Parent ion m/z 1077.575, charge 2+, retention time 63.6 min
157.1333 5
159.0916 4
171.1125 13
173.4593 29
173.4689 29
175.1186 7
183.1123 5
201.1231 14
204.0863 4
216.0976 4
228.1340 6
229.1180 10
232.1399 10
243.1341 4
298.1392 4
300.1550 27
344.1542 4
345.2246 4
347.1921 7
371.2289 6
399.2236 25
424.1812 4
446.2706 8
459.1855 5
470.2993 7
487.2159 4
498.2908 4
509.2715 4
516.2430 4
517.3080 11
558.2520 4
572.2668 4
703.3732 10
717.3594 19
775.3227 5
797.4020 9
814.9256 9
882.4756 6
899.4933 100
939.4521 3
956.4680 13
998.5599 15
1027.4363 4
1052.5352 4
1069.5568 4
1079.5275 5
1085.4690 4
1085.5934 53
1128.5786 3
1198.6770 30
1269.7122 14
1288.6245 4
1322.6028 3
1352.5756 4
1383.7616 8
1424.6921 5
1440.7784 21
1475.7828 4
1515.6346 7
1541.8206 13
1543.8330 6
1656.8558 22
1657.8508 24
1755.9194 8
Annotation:
175.1186: y1
232.1399: y2
345.2246: y3
446.2706: y4
517.3080: y5
703.3732: y7
899.4933: y9
998.5599: y10
1085.5934: y11
1198.6770: y12
1269.7122: y13
1383.7616: y14
1440.7784: y15
1541.8206: y16
1656.8558: y17
1755.9194: y18
171.1125: b2
300.1550: b3
399.2236: b4
498.2908: b5
956.4680: b10
1069.5568: b11
371.2289: a4
470.2993: a5
183.1123: internal-IS-H2O
201.1231: internal-IS
229.1180: internal-EV
243.1341: internal-LE
344.1542: internal-TGNA
1657.8508: y17 iso1
Assignment: GLEVVDTGNAISVPVGEATLGR [very strong]
Chemical formula: C92H156N26O33
Explained intensity: 69%
Cleavages seen: 18 of 21
Residues the ladder does not order: G1-L2, P14-V15, G16-E17

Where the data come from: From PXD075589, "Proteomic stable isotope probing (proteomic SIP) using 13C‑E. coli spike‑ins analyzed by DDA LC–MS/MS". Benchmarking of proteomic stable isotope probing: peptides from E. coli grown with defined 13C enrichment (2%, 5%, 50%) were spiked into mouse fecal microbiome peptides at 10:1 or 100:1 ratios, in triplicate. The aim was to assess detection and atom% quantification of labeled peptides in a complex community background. Digestion of the proteins employed trypsin. Mass spectrometer Orbitrap Fusion, fragmentation HCD.